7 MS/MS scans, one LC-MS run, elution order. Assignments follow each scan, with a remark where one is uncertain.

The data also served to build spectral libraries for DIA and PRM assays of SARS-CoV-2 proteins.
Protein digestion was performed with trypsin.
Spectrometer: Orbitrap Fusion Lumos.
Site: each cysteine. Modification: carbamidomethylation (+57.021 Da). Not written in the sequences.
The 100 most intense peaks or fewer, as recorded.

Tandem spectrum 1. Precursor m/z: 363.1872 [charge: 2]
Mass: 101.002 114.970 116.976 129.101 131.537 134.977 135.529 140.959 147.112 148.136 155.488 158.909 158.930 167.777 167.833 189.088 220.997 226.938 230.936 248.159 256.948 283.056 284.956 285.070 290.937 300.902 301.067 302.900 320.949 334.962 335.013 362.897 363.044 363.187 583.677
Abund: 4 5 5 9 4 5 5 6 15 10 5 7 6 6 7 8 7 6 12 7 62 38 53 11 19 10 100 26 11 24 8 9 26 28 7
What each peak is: -
Likeliest peptide: no reliable match

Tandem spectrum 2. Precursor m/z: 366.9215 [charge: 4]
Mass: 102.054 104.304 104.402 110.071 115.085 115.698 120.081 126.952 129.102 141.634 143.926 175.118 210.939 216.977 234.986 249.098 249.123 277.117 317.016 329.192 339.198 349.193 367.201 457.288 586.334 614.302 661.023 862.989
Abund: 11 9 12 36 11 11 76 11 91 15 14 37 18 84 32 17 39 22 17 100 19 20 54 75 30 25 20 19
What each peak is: -
Likeliest peptide: unassigned

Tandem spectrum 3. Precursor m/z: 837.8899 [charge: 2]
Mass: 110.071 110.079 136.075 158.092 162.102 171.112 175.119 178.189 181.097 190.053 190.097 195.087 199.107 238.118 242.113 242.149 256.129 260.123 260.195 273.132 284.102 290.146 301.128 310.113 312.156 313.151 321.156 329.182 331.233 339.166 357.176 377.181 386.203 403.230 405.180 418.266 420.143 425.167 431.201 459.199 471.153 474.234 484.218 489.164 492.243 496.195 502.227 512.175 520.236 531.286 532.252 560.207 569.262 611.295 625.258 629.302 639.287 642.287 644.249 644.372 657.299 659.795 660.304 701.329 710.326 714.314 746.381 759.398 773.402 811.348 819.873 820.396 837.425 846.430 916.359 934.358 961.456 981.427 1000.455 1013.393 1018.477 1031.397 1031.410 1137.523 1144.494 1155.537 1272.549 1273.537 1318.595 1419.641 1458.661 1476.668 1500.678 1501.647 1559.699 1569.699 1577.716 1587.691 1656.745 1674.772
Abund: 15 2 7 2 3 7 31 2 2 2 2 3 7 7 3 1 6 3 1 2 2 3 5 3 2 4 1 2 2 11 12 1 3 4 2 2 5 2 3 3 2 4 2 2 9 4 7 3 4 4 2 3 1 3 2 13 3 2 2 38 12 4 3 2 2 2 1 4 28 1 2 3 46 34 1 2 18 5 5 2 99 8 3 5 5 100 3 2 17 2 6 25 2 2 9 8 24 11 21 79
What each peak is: -
Likeliest peptide: none found

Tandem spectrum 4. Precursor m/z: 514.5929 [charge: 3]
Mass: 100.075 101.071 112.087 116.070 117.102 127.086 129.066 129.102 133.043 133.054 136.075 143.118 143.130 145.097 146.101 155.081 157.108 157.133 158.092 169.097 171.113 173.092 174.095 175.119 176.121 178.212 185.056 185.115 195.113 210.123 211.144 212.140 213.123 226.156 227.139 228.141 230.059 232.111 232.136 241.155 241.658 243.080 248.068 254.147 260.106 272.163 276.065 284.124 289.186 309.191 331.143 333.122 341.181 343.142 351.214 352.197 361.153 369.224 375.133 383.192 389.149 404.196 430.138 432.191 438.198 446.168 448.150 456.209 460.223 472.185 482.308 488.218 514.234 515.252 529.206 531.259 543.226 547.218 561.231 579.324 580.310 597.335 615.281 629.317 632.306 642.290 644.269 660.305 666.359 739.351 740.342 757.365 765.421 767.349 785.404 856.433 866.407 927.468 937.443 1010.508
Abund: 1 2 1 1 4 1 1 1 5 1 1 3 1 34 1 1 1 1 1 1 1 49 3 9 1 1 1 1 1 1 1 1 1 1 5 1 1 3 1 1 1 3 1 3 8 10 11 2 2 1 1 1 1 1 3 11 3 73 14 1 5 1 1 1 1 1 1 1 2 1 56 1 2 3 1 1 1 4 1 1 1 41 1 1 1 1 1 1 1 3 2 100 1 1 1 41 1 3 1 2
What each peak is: -
Likeliest peptide: unassigned

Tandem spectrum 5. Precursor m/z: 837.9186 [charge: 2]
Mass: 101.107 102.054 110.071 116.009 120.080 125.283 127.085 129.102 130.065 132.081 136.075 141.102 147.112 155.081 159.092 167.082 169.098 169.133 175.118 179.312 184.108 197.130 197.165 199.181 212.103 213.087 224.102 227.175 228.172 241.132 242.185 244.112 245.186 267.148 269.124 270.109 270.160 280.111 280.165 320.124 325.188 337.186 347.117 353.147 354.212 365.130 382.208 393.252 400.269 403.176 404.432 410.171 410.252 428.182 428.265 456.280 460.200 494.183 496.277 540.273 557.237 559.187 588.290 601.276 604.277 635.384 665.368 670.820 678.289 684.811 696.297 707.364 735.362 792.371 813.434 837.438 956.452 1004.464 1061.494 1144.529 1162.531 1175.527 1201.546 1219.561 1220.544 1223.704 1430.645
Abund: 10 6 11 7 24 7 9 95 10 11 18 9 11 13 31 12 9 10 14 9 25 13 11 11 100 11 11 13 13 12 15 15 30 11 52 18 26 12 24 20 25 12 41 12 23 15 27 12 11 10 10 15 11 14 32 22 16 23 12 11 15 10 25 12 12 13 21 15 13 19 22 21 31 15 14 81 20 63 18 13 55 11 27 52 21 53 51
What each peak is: -
Likeliest peptide: no peptide assigned

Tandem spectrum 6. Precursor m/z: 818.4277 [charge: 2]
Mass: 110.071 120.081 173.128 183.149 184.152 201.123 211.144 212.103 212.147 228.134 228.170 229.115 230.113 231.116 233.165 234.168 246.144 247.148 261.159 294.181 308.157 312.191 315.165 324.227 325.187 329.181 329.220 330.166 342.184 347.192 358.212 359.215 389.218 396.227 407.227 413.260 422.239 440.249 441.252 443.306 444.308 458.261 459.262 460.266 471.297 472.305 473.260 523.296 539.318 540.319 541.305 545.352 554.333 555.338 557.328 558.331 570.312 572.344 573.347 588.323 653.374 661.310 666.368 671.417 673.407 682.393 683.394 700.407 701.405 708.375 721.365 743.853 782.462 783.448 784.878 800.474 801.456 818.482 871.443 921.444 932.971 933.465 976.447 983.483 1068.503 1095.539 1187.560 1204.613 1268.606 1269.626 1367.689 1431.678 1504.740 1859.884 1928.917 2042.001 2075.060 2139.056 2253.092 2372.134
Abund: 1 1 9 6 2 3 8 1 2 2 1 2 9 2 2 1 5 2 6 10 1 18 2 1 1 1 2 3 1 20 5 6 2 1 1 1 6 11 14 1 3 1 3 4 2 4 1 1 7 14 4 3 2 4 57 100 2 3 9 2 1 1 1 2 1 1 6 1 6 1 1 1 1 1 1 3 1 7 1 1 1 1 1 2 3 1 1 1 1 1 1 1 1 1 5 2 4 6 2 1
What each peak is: -
Likeliest peptide: no confident match

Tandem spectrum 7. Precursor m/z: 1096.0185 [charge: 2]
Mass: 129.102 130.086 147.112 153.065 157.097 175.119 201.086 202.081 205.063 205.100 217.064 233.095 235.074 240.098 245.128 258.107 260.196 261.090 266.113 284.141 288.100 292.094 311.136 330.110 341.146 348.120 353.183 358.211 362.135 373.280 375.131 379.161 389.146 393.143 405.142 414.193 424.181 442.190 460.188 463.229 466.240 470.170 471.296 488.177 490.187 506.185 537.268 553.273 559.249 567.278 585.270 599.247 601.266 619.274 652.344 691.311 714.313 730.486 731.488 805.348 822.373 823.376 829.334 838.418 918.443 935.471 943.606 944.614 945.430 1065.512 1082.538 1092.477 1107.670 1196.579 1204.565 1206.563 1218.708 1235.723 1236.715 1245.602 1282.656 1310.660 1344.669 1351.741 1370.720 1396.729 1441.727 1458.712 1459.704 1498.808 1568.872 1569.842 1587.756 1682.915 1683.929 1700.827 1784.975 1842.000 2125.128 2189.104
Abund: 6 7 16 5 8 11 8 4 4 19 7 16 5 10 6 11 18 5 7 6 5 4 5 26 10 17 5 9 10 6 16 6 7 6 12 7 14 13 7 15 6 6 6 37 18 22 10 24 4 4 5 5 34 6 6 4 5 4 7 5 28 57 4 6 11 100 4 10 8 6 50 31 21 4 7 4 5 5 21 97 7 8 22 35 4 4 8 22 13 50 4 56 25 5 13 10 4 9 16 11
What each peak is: -
Likeliest peptide: no reliable match